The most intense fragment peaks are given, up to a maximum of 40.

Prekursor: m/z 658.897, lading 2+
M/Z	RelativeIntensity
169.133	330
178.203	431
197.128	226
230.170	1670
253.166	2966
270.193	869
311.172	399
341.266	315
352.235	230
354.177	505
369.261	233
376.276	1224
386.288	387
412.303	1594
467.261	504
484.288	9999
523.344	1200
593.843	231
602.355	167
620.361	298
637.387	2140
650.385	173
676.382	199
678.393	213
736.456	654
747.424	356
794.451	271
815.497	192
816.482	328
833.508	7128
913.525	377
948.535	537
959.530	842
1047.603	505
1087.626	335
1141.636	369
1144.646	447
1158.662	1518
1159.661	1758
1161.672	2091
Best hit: LRVDPVNFK[+229.1629]
Assignment confidence: 99%
Molecular formula: C58[13C]4H102N15[15N]O15
Bonds covered: 8 of 8
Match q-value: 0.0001
Measured neutral mass: 1315.779 Da
Stretches of unproven order: none
Peaks accounted for: y1 = 376.276; y2 = 523.344; y3 = 637.387; y4 = 736.456; y5 = 833.508; y6 = 948.535; y7 = 1047.603; y8++ = 602.355; b2 = 270.193; b3 = 369.261; b4 = 484.288; b7 = 794.451; y3-NH3 = 620.361; y5-NH3 = 816.482; y8-NH3++ = 593.843; b2-NH3 = 253.166; b3-NH3 = 352.235; b4-NH3 = 467.261; a3 = 341.266; parent-NH3++ = 650.385; int(PV-CO) = 169.133; int(PV) = 197.128; int(PVN) = 311.172; tag ion = 230.170

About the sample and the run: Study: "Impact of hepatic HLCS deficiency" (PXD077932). Sample from Mus musculus. Recorded for this sample: run type: fraction series; material: liver; genotype: Hlcs floxed; time: 24 h fasted; tmt mix: eGFP-injected control and iCre-injected Hlcs liver knockout; fraction: 1. Digestion protease: trypsin. Note that the data were acquired on Orbitrap Fusion Lumos with HCD fragmentation.